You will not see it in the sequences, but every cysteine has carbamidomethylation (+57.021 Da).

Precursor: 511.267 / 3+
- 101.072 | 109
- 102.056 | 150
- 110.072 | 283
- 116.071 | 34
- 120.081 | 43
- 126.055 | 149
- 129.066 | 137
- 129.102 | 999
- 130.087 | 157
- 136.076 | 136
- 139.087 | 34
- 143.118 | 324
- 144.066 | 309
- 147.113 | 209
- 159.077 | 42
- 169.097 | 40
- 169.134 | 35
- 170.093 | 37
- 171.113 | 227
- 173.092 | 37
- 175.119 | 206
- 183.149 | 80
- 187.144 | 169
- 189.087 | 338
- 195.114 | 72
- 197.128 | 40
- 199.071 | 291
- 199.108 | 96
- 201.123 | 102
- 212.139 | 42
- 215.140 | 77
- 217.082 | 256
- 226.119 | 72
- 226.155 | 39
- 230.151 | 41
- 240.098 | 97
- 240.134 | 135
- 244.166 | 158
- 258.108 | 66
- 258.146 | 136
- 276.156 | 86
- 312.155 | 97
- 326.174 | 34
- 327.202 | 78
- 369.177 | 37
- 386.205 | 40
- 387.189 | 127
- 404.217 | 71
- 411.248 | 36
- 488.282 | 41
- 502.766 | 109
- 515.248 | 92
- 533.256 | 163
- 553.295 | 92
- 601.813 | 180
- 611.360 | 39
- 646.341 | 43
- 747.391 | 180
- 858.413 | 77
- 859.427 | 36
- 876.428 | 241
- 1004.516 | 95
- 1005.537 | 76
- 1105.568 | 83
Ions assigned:
129.102 → y1-H2O
189.087 → a2
199.071 → b2-H2O
217.082 → b2
876.428 → y7
147.113 → y1
601.813 → y10^2
747.391 → y6
533.256 → y4
130.087 → y1-NH3
102.056 → immonium E
258.146 → y2-H2O
387.189 → y3-NH3
101.072 → immonium Q
502.766 → y8^2
312.155 → b3-H2O
1004.516 → y8
515.248 → y4-H2O
553.295 → y9^2
276.156 → y2
1105.568 → y9
327.202 → internal PTK
858.413 → y7-H2O
404.217 → y3
646.341 → y5
386.205 → y3-H2O
ID: N[+0.9840]TLPTKETIEQEK
Match confidence: 0.99
Modifications: deamidation on N1; Chemical formula: C65H110N16O26; Theoretical neutral mass: 1530.7777 Da; Backbone bonds with an ion: 11 of 12; From protein: Thymosin beta-10 (TMSB10, P63313); Residues: 27-39; Protein's organism: Homo sapiens; Measured neutral mass: 1530.779 Da; Residues the ladder does not order: N1-T2

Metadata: The material is from Homo sapiens. Experimental condition: strain: HCT116; material: cultured cells; extract: cytoplasmic fraction; treatment: untreated; method: shotgun LC-MS/MS, Q Exactive. The protein sample was treated with trypsin for digestion. Fragmentation: HCD.